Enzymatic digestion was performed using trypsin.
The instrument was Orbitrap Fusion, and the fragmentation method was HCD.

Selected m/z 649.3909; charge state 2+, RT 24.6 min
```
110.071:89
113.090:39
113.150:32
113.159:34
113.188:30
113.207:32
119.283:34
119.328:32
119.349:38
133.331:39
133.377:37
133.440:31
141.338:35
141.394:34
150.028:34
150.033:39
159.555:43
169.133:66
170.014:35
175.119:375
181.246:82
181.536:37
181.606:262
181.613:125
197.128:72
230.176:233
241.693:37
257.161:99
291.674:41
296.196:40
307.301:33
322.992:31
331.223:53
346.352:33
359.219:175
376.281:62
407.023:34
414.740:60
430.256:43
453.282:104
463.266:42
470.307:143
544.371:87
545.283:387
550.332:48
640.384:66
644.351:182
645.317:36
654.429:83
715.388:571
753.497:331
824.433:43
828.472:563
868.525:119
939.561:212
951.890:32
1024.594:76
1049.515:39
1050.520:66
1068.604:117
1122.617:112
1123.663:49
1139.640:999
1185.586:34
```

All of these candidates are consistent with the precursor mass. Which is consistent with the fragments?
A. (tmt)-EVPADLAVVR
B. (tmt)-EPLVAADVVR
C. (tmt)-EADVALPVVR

(tmt)-EADVALPVVR, candidate C. Matched b and y ions stand at 5 for A, 5 for B and 14 for C.

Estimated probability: 99%
Ion assignments: y1 +R = 175.119 | y4 +PVV = 470.307 | y6 +AL = 654.429 | y7 +V = 753.497 | y8 +D = 868.525 | y9 +A = 939.561 | b1 +(tmt)-E = 359.219 | b2 +A = 430.256 | b3 +D = 545.283 | b4 +V = 644.351 | b5 +A = 715.388 | b6 +L = 828.472 | b8 +PV = 1024.594 | b9 +V = 1123.663 | y2-NH3 = 257.161 | y4-NH3 = 453.282 | a1 = 331.223 | prec-H2O++ = 640.384 | int. PV-CO = 169.133 | int. PV = 197.128 | int. PVV = 296.196